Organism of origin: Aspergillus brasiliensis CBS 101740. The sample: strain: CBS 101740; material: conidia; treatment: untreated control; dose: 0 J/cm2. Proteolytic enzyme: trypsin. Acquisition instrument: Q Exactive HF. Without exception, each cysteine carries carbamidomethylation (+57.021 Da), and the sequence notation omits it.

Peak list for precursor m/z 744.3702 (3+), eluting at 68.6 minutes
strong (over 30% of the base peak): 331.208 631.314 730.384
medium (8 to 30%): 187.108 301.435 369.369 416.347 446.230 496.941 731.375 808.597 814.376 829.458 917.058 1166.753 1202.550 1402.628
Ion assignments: {"331.208": "y3", "446.230": "y4", "631.314": "y6", "730.384": "y7", "829.458": "y8", "1202.550": "b10", "1402.628": "b12"}
First choice: KDSLWQSEDLEAVVGQDVGR, high
PTMs: none
Molecular formula: C95H151N27O35
Monoisotopic mass: 2230.0866 Da
Precursor error: +1.0 ppm
Share of listed intensity explained: 65%
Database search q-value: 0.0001
Protein: Fatty acid synthase subunit beta (ASPBRDRAFT_194025, A0A1L9UV02)
Location: 1044-1063
Taxon: Aspergillus brasiliensis
Residues whose order the peaks leave open: K1-L10, E11-A12, G15-Q16, V18-R20